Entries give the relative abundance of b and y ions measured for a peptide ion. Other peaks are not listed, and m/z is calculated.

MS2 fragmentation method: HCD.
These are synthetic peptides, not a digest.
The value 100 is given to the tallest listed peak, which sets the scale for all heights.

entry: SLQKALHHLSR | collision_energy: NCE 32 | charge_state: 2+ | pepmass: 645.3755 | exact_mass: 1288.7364
# mass | I % | ion
175.119 | 23 | y1
201.123 | 26 | b2
262.151 | 16 | y2
329.182 | 25 | b3
481.288 | 42 | y8^2
512.294 | 51 | y4
528.314 | 29 | b5
545.317 | 24 | y9^2
601.859 | 12 | y10^2
641.398 | 11 | b6
649.353 | 72 | y5
762.437 | 70 | y6
778.457 | 23 | b7
833.474 | 100 | y7
961.569 | 49 | y8
1028.600 | 14 | b9
1089.628 | 24 | y9

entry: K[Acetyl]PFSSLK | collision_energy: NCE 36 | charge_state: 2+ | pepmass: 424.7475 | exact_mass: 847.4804
# mass | I % | ion
147.113 | 54 | y1
260.197 | 24 | y2
268.166 | 20 | b2
339.695 | 27 | y6^2
347.229 | 33 | y3
415.234 | 28 | b3
434.261 | 66 | y4
502.266 | 6 | b4
581.329 | 65 | y5
589.298 | 5 | b5
678.382 | 100 | y6

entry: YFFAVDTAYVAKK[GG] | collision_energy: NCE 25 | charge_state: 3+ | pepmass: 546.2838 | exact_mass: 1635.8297
# mass | I % | ion
261.156 | 14 | y1
280.182 | 9 | y4^2
311.139 | 60 | b2
361.713 | 18 | y5^2
389.251 | 20 | y2
397.232 | 2 | y6^2
447.756 | 4 | y7^2
458.207 | 22 | b3
460.288 | 80 | y3
505.269 | 5 | y8^2
529.245 | 14 | b4
554.803 | 13 | y9^2
559.356 | 79 | y4
590.322 | 11 | y10^2
628.313 | 11 | b5
663.856 | 53 | y11^2
722.420 | 100 | y5
737.390 | 8 | y12^2
743.340 | 11 | b6
793.457 | 27 | y6
844.388 | 15 | b7
894.504 | 14 | y7
915.425 | 18 | b8
1009.531 | 27 | y8
1078.488 | 7 | b9
1108.600 | 8 | y9
1179.637 | 3 | y10

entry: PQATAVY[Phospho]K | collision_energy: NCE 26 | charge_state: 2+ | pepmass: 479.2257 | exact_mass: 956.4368
# mass | I % | ion
147.113 | 18 | y1
226.119 | 66 | b2
297.156 | 17 | b3
390.142 | 23 | y2
430.699 | 5 | y7^2
469.241 | 6 | b5
489.211 | 16 | y3
560.248 | 20 | y4
661.296 | 36 | y5
732.333 | 100 | y6
860.391 | 15 | y7

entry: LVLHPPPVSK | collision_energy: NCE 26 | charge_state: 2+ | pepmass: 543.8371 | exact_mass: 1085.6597
# mass | I % | ion
147.113 | 4 | y1
213.160 | 15 | b2
234.145 | 10 | y2
312.689 | 2 | y6^2
326.244 | 4 | b3
377.734 | 1 | b7^2
381.219 | 26 | y7^2
430.266 | 2 | y4
437.761 | 21 | y8^2
463.303 | 34 | b4
487.295 | 4 | y9^2
527.319 | 7 | y5
560.355 | 2 | b5
624.372 | 100 | y6
761.430 | 12 | y7
853.529 | 9 | b8
874.515 | 7 | y8
940.561 | 4 | b9